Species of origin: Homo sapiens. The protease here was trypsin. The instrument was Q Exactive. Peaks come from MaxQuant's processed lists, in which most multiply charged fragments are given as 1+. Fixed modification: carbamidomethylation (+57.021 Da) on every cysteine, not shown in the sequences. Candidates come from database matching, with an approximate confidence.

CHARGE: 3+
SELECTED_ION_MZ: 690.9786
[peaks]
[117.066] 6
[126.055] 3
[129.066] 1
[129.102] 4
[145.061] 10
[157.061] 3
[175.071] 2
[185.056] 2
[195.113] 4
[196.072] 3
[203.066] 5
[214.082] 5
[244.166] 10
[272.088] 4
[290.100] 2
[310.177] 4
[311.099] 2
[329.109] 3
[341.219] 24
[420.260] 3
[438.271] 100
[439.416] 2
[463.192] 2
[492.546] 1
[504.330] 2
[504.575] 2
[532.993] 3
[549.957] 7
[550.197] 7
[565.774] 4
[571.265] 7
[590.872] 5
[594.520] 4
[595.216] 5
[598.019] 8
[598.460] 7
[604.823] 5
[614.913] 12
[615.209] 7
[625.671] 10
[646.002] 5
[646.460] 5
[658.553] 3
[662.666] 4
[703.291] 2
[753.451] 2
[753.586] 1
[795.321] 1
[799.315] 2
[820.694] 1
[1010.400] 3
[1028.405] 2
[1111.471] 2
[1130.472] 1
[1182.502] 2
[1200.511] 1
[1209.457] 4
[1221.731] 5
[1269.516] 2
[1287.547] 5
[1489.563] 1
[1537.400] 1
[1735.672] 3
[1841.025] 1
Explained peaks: 244.166 y2, 341.219 y3, 438.271 y4, 145.061 b2, 129.102 y1-18, 420.260 y4-18, 214.082 b3-18, 329.109 b4-18, 117.066 a2, 157.061 internal SS-18, 175.071 internal SS, 185.056 internal SD-18, 195.113 internal PP, 203.066 internal SD, 272.088 internal SSD-18, 290.100 internal SSD
Best hit: GSSDSATSQEHSESKDPPPK, tentative
Observed mass: 2069.914 Da